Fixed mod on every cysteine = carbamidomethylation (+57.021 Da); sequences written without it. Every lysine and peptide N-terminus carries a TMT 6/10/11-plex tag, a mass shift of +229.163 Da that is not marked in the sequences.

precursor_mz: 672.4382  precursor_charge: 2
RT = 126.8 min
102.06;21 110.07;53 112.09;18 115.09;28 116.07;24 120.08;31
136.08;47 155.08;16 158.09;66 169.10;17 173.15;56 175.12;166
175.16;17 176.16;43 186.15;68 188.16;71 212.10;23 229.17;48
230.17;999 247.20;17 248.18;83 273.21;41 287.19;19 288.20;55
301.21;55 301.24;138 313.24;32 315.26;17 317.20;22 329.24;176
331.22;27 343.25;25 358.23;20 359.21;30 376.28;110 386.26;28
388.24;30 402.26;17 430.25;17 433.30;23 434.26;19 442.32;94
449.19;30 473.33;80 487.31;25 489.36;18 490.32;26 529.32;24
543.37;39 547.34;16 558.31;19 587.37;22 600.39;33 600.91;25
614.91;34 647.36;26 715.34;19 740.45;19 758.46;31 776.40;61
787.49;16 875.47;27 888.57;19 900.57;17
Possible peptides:
1. VLTGASIKP, 99%
Mods: only the fixed ones
Calculated mass: 1342.8590 Da
Precursor error: +2.1 ppm
Share of listed intensity explained: 47%
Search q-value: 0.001
Precursor neutral mass: 1342.862 Da
Order taken from the database: A5-S6
Fragment matches: 116.07 (y_1) | 473.33 (y_2) | 329.24 (b_1) | 442.32 (b_2) | 543.37 (b_3) | 600.39 (b_4) | 758.46 (b_6) | 614.91 (b_8 2+) | 740.45 (b_6-H2O) | 301.24 (a_1) | 230.17 (intact tag)

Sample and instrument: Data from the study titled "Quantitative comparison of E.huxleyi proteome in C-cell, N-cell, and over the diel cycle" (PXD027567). Origin (species): Emiliania huxleyi. Digestion of the proteins employed trypsin. Fragmentation was carried out by HCD, with Q Exactive HF as the instrument.